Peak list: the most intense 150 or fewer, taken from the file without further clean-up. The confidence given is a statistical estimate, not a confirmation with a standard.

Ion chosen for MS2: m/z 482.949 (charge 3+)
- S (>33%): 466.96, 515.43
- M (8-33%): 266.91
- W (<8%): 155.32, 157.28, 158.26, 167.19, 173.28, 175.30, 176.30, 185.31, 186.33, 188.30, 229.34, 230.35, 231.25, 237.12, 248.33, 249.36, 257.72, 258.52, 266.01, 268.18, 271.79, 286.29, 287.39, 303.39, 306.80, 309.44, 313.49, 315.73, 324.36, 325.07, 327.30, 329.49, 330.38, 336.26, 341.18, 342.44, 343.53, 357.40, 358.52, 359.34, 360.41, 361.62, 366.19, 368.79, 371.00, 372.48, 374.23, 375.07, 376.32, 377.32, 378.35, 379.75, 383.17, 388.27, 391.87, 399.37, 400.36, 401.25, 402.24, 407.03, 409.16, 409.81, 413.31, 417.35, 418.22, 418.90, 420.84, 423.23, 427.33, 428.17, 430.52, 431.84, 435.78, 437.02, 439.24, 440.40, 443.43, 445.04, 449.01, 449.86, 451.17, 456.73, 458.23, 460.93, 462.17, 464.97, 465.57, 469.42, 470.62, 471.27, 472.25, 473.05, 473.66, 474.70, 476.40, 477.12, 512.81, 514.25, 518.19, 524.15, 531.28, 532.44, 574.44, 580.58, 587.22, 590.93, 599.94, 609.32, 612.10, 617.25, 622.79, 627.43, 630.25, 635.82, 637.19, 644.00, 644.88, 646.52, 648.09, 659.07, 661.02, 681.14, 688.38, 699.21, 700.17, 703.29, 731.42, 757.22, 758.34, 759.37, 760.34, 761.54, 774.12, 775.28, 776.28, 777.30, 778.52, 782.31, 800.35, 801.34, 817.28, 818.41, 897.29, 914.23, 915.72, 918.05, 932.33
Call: [TMT6plex]-GIDPSTDK[TMT6plex]R
Certainty: 0.90
Modified residues: a TMT 6/10/11-plex tag on the N-terminus and a TMT 6/10/11-plex tag on K8
Formula: C56[13C]8H109N15[15N]2O20
Backbone bonds with an ion: 2 of 8
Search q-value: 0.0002
From protein: 60S ribosomal protein L10a (PAPYR_5675, A0ABQ8UKK6)
Observed mass: 1445.825 Da
Ion assignments:
* 266.91 = y2++
* 466.96 = y6++
* 515.43 = b3

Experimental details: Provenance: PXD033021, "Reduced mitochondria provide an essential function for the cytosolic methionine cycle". Organism of origin: Paratrimastix pyriformis. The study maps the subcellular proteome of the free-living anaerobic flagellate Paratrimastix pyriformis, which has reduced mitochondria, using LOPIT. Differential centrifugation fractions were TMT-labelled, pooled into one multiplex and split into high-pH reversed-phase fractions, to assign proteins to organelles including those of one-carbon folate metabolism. Sample details: material: cells; tmt channels: differential centrifugation subcellular fractions (LOPIT). Digestion enzyme: trypsin. Note that the data were acquired on Orbitrap Fusion with CID fragmentation. Low-resolution MS/MS; allow 0.5 m/z on fragment masses.